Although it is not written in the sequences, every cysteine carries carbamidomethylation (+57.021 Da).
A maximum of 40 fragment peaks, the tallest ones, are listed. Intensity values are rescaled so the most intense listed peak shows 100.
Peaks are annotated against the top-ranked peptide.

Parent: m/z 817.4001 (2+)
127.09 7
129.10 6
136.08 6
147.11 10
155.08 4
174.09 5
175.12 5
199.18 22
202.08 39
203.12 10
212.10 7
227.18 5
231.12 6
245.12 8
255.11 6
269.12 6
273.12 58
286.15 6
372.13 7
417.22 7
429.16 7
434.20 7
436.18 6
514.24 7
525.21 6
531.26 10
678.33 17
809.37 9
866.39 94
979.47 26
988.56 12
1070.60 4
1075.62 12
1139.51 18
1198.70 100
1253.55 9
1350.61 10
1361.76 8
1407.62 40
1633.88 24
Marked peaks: y1 +R (175.12), y4 +GAN (417.22), y5 +N (531.26), y6 +F (678.33), y7 +M (809.37), y8 +G (866.39), y9 +I (979.47), y10 +C (1139.51), y11 +N (1253.55), y12 +P (1350.61), y13 +G (1407.62), b2 +II (227.18), a2 (199.18), int. GP-CO (127.09), int. GP (155.08), int. PN (212.10), int. GPN (269.12), int. PNC (372.13), int. GPNC (429.16)
Match: IIGPNCIGMFNGANR
Estimated probability: 0.99
Modified residues: only the fixed ones
Monoisotopic mass: 1632.7865 Da
Share of listed intensity explained: 47%
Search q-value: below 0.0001
From protein: CoA-binding protein (NVIE_003120, A0A060HMT2)
Position in protein: 374-388
Organism: Nitrososphaera viennensis
Precursor neutral mass: 1632.786 Da
Order not fixed by the main ion series: G12-N14

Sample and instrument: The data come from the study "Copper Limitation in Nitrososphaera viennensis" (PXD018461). Sample organism: Nitrososphaera viennensis EN76. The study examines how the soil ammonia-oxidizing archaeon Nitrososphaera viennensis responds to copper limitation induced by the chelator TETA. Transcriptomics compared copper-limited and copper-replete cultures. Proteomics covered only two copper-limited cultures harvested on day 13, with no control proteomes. Sample conditions: strain: EN76; material: cells; treatment: copper limitation (TETA chelator); time: 13 days; extract: TRIzol protein extract. Proteins were digested with trypsin. Measurements were performed with Q Exactive Plus as the instrument. Charge deconvolution was applied to those fragments whose charge was readable.